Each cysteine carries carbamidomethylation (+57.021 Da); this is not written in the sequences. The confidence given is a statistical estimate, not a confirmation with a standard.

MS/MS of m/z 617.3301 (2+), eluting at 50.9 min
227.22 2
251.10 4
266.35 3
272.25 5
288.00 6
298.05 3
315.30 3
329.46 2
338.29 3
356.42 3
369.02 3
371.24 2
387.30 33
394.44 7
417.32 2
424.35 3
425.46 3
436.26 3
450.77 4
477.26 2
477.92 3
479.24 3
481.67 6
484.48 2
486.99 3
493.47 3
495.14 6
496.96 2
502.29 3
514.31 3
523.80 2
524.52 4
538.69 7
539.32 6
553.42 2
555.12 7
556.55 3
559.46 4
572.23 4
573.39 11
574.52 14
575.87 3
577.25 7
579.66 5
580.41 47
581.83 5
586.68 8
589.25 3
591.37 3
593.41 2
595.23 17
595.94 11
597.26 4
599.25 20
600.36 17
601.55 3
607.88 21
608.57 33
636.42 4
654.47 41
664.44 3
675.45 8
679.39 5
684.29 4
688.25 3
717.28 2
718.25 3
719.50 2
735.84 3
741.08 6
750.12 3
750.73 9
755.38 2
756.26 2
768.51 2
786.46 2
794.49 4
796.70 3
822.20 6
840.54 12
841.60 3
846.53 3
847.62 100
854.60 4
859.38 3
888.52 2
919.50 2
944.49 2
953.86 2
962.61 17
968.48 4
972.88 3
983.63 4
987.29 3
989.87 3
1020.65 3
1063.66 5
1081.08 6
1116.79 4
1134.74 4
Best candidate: VGDDPAVWQLK(+6)
Confidence: 99%
PTMs: a heavy SILAC label on K11
Elemental formula: C50[13C]6H86N14O17
Calculated monoisotopic mass: 1232.6497 Da
Precursor error: -3.3 ppm
Protein match: Talin-1 (Tln1, P26039)
Protein positions: 2105-2115
Neutral mass: 1232.646 Da
Order taken from the database: G2-D3, A6-V7, L10-K11
Interpreted peaks: 266.35 = y2+; 272.25 = b3+; 387.30 = b4+; 394.44 = y3+; 580.41 = y4+; 608.57 = parent-H2O++; 636.42 = b7-H2O+; 654.47 = b7+; 750.73 = y6+; 840.54 = b8+; 841.60 = b8+ 13C; 847.62 = y7+; 962.61 = y8+; 968.48 = b9+; 1063.66 = b10-H2O+; 1134.74 = y10+

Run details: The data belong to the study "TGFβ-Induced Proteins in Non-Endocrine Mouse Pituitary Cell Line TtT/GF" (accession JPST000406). Taxonomy: Mus musculus. The study asks which proteins are induced by TGFβ in the mouse pituitary cell line TtT/GF, which has folliculostellate and pericyte-like properties. SILAC was used: vehicle-treated cells in light medium were mixed with heavy-labelled cells treated with TGFβ or with the TGFβ receptor I inhibitor SB431542, in three experiments, with fractionated samples measured twice. Sample conditions: strain: TtT/GF; material: cultured cells; silac mix: vehicle (light) and TGFβ (heavy); fraction: fraction 2. The proteins underwent trypsin digestion. These spectra were measured on LTQ Orbitrap. Fragment m/z values are accurate only to about 0.5.